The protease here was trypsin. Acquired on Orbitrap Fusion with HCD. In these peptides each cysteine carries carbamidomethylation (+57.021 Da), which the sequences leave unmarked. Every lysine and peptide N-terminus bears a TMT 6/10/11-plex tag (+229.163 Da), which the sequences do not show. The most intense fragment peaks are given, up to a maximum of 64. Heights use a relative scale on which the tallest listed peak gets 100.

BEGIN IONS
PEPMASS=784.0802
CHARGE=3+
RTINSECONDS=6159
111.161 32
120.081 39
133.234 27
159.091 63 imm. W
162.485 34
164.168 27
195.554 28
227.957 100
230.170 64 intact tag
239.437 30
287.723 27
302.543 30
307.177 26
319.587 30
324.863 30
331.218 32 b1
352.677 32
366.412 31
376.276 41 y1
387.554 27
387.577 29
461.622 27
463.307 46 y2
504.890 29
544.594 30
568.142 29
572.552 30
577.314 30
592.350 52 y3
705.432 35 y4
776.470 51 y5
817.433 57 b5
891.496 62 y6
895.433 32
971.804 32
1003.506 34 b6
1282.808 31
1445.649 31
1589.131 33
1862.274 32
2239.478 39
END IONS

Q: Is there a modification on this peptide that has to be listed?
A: Yes. The peptide carries the following: oxidation on M4.

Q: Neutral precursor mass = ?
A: It comes to 2349.219 Da, via (m/z − 1.00728) × 3.

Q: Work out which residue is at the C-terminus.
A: Residue: lysine (K).

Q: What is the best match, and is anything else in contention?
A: TPEM[Oxidation]LWLDDLDALESK
Assignment confidence: confident, 99%

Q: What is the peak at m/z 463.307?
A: m/z 463.307 corresponds to y2, i.e. the last 2 residues (SK), charge 1+.